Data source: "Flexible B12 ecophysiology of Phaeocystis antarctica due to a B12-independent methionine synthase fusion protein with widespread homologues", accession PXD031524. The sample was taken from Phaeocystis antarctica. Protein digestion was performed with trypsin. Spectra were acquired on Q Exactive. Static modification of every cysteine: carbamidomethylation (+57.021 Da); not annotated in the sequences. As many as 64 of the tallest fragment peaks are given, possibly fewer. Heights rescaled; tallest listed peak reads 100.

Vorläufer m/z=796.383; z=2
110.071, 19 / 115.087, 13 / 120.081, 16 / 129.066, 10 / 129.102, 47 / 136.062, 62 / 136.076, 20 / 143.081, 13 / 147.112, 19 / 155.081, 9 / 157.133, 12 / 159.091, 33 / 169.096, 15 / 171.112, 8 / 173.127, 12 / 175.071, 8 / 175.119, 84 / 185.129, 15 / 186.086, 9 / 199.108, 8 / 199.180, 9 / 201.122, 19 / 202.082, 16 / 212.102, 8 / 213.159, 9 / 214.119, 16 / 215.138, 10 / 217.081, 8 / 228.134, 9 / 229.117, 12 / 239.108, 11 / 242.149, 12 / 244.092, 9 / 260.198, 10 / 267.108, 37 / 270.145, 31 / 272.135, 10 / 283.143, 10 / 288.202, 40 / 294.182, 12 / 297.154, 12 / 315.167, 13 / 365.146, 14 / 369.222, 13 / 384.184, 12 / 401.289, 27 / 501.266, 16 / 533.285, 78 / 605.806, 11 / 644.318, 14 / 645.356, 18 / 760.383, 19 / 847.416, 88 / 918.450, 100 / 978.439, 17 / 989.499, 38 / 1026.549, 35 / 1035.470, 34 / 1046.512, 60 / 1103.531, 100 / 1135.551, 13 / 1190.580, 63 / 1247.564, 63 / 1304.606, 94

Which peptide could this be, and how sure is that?
  SSLGGSGGAASDEDILR (very strong)

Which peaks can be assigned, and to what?
mz,ion
918.450,y8+
1103.531,y11+
1304.606,y14+
847.416,y7+
175.119,y1+
1046.512,y10+
288.202,y2+
989.499,y9+
270.145,b3-H2O+
401.289,y3+
201.122,internal SL
760.383,y6+
645.356,y5+
202.082,internal GGS
143.081,internal AA
115.087,internal AA-CO
315.167,internal SLGG
173.127,internal SL-CO
384.184,b5-H2O+
229.117,internal DI
129.066,internal GA
186.086,internal GGA
228.134,internal LGG
171.112,internal LG
175.071,b2+

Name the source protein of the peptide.
Calponin-homology (CH) domain-containing protein (PANT1444_LOCUS2998, A0A7S0E3S0), residues 321 to 337; the same sequence is also encoded elsewhere (other genes: 1).

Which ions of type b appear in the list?
b2.